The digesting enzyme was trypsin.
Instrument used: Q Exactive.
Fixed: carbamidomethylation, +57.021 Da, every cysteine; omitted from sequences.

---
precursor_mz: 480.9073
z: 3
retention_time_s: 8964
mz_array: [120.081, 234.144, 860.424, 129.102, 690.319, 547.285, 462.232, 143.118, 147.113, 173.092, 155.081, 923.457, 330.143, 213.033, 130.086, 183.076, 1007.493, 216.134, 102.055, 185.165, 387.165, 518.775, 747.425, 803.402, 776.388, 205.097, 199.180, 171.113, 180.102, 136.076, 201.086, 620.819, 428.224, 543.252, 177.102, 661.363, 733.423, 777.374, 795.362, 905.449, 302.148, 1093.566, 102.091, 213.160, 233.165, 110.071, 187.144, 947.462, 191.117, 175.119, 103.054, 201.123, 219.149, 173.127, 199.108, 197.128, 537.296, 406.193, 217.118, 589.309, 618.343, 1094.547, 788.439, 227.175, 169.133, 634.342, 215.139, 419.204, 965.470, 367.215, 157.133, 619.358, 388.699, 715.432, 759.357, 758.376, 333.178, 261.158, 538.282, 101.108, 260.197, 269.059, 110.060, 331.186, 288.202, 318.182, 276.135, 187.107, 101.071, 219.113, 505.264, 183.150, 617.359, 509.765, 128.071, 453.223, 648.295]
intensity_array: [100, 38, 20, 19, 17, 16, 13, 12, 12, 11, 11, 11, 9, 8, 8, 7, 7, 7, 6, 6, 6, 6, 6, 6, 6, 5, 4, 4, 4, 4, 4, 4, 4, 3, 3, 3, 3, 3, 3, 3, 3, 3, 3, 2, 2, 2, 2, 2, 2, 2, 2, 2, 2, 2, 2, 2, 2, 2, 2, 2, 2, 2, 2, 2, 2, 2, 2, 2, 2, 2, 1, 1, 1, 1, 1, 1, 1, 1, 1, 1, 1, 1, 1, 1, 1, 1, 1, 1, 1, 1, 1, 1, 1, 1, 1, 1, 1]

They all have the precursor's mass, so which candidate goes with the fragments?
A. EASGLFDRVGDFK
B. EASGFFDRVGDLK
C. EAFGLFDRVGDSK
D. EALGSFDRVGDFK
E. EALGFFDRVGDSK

Which one? C, EAFGLFDRVGDSK.

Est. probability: 0.99
Labelled peaks:
101.108 imm K
102.055 a_1
120.081 imm F
129.102 y_1-H2O
130.086 y_1-NH3
143.118 internal GL-CO
147.113 y_1
171.113 internal GL
173.092 a_2
177.102 internal FG-CO
183.076 b_2-H2O
191.117 internal AF-CO
201.086 b_2
205.097 internal FG
216.134 y_2-H2O
217.118 y_2-NH3
219.113 internal AF
233.165 internal LF-CO
234.144 y_2
261.158 internal LF
276.135 internal AFG
318.182 internal FGL
330.143 b_3-H2O
331.186 y_6++
387.165 b_4-H2O
388.699 y_7++
406.193 y_4
419.204 internal FDR
428.224 internal DRVG
453.223 y_8-H2O++
462.232 y_8++
505.264 y_5
509.765 y_9-H2O++
518.775 y_9++
538.282 y_10-H2O++
547.285 y_10++
620.819 y_11++
661.363 y_6
758.376 y_7-H2O
759.357 y_7-NH3
776.388 y_7
905.449 y_8-H2O
923.457 y_8
1093.566 y_10